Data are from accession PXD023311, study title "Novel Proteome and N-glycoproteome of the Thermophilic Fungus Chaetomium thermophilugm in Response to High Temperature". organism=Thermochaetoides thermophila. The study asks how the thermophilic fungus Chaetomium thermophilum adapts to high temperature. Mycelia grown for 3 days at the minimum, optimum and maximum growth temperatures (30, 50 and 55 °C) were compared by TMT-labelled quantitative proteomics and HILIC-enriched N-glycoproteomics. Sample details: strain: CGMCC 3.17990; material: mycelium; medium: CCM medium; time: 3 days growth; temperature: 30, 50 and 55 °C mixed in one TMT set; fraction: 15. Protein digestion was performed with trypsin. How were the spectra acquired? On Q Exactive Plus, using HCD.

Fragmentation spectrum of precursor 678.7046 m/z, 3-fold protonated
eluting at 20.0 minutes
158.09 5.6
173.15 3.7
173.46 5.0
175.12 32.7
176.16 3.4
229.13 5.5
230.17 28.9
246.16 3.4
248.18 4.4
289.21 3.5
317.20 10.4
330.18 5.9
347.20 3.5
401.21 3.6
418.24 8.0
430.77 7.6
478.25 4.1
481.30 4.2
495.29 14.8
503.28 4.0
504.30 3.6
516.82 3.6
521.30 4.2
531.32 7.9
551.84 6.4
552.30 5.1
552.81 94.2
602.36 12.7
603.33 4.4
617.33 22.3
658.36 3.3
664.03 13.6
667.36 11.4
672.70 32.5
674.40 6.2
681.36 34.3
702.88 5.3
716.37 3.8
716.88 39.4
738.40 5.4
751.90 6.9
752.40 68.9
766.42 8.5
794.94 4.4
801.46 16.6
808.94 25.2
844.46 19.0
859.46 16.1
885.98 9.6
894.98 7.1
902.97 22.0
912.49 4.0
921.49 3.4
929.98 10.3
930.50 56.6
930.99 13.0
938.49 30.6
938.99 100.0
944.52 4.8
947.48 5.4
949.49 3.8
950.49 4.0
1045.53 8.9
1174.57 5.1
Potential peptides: {"[TMT6plex]-SWK[TMT6plex]EDEQAAIATAR": "99%"}
Modifications: a TMT 6/10/11-plex tag on the N-terminus and a TMT 6/10/11-plex tag on K3 | Elemental formula: C83[13C]8H146N22[15N]2O28 | Theoretical neutral mass: 2033.0947 Da | Precursor error: -1.4 ppm | Share of listed intensity explained: 67% | Cleavages seen: 13 of 13 | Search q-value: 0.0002 | Source protein: E2 ubiquitin-conjugating enzyme (CTHT_0013270, G0S1E1) | Residues: 129-142 | Protein's organism: Chaetomium thermophilum | Precursor neutral mass: 2033.092 Da
Annotation:
y1: 175.12
y2: 246.16
y3: 347.20
y4: 418.24
y5: 531.32
y6: 602.36
y8: 801.46
y9: 930.50
y10: 1045.53
y11: 1174.57
y12++: 766.42
y13++: 859.46
b1: 317.20
b2: 503.28
b3++: 430.77
b4++: 495.29
b5++: 552.81
b6++: 617.33
b7++: 681.36
b8++: 716.88
b9++: 752.40
b10++: 808.94
b11++: 844.46
b12++: 894.98
y1-NH3: 158.09
y2-NH3: 229.13
y3-NH3: 330.18
y4-NH3: 401.21
y9-H2O: 912.49
b12-H2O++: 885.98
b13-H2O++: 921.49
a1: 289.21
p-H2O+++: 672.70
intact tag: 230.17